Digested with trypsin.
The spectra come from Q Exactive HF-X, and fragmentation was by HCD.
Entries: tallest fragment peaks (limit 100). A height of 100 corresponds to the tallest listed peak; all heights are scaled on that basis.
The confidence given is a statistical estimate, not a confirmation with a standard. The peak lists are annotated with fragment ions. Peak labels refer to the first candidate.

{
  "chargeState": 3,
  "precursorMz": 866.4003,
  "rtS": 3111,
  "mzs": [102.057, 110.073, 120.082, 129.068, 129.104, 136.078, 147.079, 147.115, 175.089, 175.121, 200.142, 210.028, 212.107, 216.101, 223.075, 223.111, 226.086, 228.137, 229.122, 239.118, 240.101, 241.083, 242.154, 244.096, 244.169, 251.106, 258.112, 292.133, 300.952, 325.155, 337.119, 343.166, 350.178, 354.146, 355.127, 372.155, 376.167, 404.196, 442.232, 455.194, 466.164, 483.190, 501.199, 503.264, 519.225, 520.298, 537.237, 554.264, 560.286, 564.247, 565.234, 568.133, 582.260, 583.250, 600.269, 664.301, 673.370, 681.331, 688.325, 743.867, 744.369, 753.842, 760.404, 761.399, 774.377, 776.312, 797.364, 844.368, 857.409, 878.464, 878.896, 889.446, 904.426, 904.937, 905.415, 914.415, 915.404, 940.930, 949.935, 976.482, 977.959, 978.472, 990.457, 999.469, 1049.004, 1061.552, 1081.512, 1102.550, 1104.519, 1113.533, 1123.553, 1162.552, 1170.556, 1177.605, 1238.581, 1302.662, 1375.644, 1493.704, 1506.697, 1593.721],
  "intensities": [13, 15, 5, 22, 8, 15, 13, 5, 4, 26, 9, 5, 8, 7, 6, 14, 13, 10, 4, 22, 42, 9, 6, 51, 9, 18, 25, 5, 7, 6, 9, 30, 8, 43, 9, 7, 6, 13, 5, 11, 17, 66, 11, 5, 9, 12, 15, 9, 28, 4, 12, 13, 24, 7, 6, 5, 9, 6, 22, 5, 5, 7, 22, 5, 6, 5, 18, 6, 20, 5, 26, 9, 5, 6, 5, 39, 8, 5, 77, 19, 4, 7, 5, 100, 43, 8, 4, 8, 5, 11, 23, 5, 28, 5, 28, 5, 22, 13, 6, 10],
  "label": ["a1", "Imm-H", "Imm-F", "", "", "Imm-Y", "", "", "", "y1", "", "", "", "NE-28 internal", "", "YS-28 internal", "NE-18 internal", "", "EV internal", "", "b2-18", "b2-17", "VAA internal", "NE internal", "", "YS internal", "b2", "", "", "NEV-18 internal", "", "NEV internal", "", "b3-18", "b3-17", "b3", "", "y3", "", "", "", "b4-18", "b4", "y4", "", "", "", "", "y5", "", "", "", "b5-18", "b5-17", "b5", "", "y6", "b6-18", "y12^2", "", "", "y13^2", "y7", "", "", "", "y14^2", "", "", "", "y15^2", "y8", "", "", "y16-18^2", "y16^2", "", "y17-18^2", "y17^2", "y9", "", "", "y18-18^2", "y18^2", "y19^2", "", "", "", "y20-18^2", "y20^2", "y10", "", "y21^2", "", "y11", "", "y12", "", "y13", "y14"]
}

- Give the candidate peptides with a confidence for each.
  EQNEVVAAYSMHDFSESLGVNDR
Est. probability: 0.99

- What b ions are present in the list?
  b2, b3, b4 and b5.

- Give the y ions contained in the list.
  y1, y3, y4, y5, y6, y7, y8, y9, y10, y11, y12, y13, y14, y15, y16, y17, y18, y19, y20 and y21.

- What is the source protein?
  Bifunctional protein GlmU (glmU, A0A1D2LGS4, Brochothrix thermosphacta), residues 208 to 230.